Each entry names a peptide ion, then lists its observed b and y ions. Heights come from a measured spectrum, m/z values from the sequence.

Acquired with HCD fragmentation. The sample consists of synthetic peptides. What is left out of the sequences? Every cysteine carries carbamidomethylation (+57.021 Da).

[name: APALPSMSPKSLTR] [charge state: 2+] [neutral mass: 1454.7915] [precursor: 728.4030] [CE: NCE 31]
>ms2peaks
169.097/16 b2|175.119/4 y1
240.134/46 b3|353.218/19 b4
389.251/1 y3|450.271/1 b5
460.255/1 y8++|476.283/1 y4
503.771/2 y9++|534.281/1 b11++
537.303/1 b6|552.298/38 y10++
608.840/11 y11++|644.358/1 y12++
668.344/1 b7|692.884/8 y13++
701.430/7 y6|755.376/1 b8
788.462/6 y7|919.503/4 y8
1006.535/6 y9|1067.555/1 b11
1103.588/100 y10|1216.672/3 y11
1287.709/6 y12
END

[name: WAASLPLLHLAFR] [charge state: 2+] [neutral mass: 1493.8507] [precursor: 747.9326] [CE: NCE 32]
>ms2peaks
175.119/6 y1|258.124/20 b2
322.187/5 y2|329.161/8 b3
378.729/1 y6++|393.224/3 y3
416.193/9 b4|483.798/18 y8++
506.309/4 y4|529.277/7 b5
540.340/2 y9++|583.856/2 y10++
619.374/4 y11++|626.330/2 b6
643.367/11 y5|654.893/3 y12++
739.414/10 b7|756.452/6 y6
869.536/4 y7|966.588/100 y8
989.557/1 b9|1079.672/9 y9
1166.704/14 y10|1237.742/16 y11
1308.779/6 y12
END

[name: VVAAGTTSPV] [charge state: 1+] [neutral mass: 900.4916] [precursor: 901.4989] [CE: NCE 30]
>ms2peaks
199.144/19 b2|215.139/100 y2
270.181/40 b3|302.171/26 y3
341.218/15 b4|398.240/19 b5
499.287/15 b6|561.288/5 y6
600.335/7 b7|632.325/6 y7
687.367/15 b8
END

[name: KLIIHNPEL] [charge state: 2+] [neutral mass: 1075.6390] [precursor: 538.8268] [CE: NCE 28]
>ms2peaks
132.102/7 y1|242.186/9 b2
261.145/5 y2|303.210/2 b5++
355.270/12 b3|358.197/55 y3
360.232/15 b6++|408.758/10 b7++
468.354/11 b4|472.240/18 y4
473.279/100 b8++|605.413/25 b5
609.299/23 y5|719.456/45 b6
722.383/16 y6|835.467/34 y7
945.552/8 b8|948.551/24 y8
END

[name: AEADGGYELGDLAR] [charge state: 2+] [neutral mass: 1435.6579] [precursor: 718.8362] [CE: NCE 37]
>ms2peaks
175.119/32 y1|201.087/100 b2
246.156/11 y2|272.124/9 b3
359.240/67 y3|387.151/3 b4
444.173/1 b5|474.267/9 y4
501.194/1 b6|531.289/53 y5
644.373/60 y6|773.415/54 y7
936.479/25 y8|993.500/26 y9
1050.521/65 y10|1165.548/33 y11
1236.585/29 y12|1365.628/1 y13
END

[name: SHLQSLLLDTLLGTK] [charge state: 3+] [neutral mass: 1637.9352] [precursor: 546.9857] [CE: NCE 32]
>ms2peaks
147.113/7 y1|225.098/16 b2
233.624/1 b4++|248.160/8 y2
277.140/4 b5++|305.182/37 y3
316.703/1 y6++|333.682/5 b6++
338.182/19 b3|390.224/4 b7++
418.266/36 y4|430.758/2 y8++
446.766/1 b8++|466.241/20 b4
487.300/1 y9++|504.280/1 b9++
531.350/17 y5|553.273/47 b5
554.803/3 b10++|632.398/42 y6
651.387/2 y12++|666.357/69 b6
696.398/2 b13++|747.425/100 y7
779.441/53 b7|860.509/64 y8
892.525/3 b8|973.593/17 y9
1007.552/3 b9|1086.677/1 y10
1108.600/2 b10
END